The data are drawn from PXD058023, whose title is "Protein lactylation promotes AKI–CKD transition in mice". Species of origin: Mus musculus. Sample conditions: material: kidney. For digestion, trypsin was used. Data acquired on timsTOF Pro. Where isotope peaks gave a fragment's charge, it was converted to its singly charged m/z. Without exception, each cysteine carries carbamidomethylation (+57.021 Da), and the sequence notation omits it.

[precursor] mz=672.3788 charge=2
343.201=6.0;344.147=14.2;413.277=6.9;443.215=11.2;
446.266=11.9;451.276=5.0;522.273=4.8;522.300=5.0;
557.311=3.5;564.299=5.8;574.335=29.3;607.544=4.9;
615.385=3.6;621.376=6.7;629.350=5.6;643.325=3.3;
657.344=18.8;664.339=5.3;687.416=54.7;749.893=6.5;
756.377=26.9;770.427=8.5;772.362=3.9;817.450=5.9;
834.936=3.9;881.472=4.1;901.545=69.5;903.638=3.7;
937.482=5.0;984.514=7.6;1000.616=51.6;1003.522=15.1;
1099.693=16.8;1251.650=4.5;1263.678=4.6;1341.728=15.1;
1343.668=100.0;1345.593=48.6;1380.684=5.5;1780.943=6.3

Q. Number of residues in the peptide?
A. 11 amino acid residues.

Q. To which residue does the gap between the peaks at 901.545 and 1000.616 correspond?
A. The step is 99.071; valine (V) has residue mass 99.068 and matches it.

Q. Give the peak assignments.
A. 344.15 b3 | 413.28 int(VVK[+86.0368]) | 443.22 b4 | 446.27 y4 | 451.28 y7^2+ | 557.31 y5-NH3 | 574.34 y5 | 629.35 a5 | 657.34 b5 | 687.42 y6 | 770.43 b6 | 881.47 b7-NH3 | 901.55 y7 | 1000.62 y8 | 1099.69 y9

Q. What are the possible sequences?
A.
  DEVVK[+86.0368]IQSLAR - probable, 90%

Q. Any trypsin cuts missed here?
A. Count: 0.

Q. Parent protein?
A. Ras GTPase-activating-like protein IQGAP1 (Iqgap1, Q9JKF1), residues 807 to 817.

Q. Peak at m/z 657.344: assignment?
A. m/z 657.344 is assigned as b5, that is, the first 5 residues (DEVVK), charge 1+.